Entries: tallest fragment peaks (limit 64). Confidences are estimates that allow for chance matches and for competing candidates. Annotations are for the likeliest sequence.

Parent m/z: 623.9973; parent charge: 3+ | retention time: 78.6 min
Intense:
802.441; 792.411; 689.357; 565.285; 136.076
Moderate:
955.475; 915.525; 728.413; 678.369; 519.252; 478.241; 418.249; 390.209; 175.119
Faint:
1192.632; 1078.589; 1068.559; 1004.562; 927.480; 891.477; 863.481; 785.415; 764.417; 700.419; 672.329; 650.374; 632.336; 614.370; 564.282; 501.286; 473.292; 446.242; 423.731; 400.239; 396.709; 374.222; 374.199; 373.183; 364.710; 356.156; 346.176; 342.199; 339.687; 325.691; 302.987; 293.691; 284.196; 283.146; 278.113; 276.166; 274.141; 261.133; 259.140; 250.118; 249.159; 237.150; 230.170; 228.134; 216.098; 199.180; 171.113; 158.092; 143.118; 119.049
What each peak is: {"y6": 689.36, "Imm-Y": 136.08, "b3": 565.29, "y7": 802.44, "b5": 792.41, "b4": 678.37, "b6": 955.48, "b5-CH4SO": 728.41, "y8": 915.53, "b2": 418.25, "y4": 519.25, "y1": 175.12, "y3": 390.21, "y5": 632.34, "int. IN": 228.13, "a6": 927.48, "b3-CH4SO": 501.29, "b6-CH4SO": 891.48, "y9": 1078.59, "y3-NH3": 373.18, "a4": 650.37, "b2-H2O": 400.24, "int. LG": 171.11, "y2-NH3": 259.14, "int. NY-CO": 250.12, "int. LG-CO": 143.12, "y1-NH3": 158.09, "b4-CH4SO": 614.37, "cleaved tag": 230.17, "b7": 1068.56, "y2": 276.17, "y6-NH3": 672.33, "a5": 764.42, "int. NT": 216.10, "int. LLG": 284.20, "y7-NH3": 785.42, "int. NY": 278.11, "b7-CH4SO": 1004.56, "y10": 1192.63}
Possible peptides:
* (tmt)-STM(ox)INYLLGLENTR [secure, 99%]
Formula: C78[13C]4H137N20[15N]O26S
Calculated mass: 1868.9869 Da
Matched intensity: 81%
Backbone bonds with an ion: 12 of 13
Taxon: Equus caballus
Measured neutral mass: 1868.970 Da
Residues whose order the peaks leave open: S1-T2

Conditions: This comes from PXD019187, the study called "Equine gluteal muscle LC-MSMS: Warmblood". organism=Equus caballus. The proteins underwent trypsin digestion. Instrument for these spectra: Q Exactive HF.